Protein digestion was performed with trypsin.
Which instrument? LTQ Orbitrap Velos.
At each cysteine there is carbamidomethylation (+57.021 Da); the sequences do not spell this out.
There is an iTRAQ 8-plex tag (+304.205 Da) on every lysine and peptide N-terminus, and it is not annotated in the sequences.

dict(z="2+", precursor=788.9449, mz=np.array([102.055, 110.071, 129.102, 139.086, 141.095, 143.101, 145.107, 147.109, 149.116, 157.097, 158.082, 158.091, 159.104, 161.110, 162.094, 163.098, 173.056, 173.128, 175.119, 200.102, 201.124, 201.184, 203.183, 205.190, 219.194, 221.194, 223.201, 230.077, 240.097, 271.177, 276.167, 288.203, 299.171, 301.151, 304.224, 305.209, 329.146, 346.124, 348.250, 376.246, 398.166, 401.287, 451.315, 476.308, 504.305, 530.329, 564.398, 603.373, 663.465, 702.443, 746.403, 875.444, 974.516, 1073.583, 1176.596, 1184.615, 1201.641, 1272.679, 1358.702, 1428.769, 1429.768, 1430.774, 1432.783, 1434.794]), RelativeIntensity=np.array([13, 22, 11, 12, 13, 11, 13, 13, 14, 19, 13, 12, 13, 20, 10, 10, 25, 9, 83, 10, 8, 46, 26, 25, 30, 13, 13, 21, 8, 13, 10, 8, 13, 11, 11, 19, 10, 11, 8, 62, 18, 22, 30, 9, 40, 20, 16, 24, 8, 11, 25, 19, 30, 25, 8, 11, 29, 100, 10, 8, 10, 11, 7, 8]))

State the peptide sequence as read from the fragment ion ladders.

Given a precursor m/z of 788.9449 and a charge of 2+, the neutral mass equals 1575.875 Da.

y-ion ladder, read starting at the C-terminus, from H2O plus a proton (19.018):
y1 175.119: +156.101 = R
y2 288.203: +113.084 = L/I
y3 401.287: +113.084 = L/I
y4 530.329: +129.042 = E
y6 746.403: +216.074 = a gap that fits D + T, or E + S (order open)
y7 875.444: +129.041 = E
y8 974.516: +99.072 = V
y9 1073.583: +99.067 = V
y10 1201.641: +128.058 = Q
Between the last y ion and the whole peptide (MH+): 375.24 = A with the terminal +304.21

b series, read from the N-terminus, beginning at a proton (1.007):
b1 376.246: +375.239 = A with the terminal +304.21
b2 504.305: +128.059 = Q
b3 603.373: +99.068 = V
b4 702.443: +99.070 = V
b? 1176.596: +474.153 = a gap, not read here
From the last b ion to the whole peptide (MH+ - H2O): 382.28 = a gap, not read here

What the steps support is AQVVE[gap 216.074]ELLR; they leave the rest open. L = Leu or Ile.

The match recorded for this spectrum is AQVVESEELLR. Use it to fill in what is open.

Gap 216.074 -> SE (216.075)
The whole peptide comes to 1575.877 Da, against 1575.875 measured.

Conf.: 99%
Interpreted peaks:
* 102.055 = imm E
* 158.091 = y1-NH3
* 175.119 = y1
* 271.177 = y2-NH3
* 288.203 = y2
* 346.124 = internal-ESE
* 348.250 = a1
* 376.246 = b1
* 401.287 = y3
* 476.308 = a2
* 504.305 = b2
* 530.329 = y4
* 603.373 = b3
* 702.443 = b4
* 746.403 = y6
* 875.444 = y7
* 974.516 = y8
* 1073.583 = y9
* 1176.596 = b8
* 1184.615 = y10-NH3
* 1201.641 = y10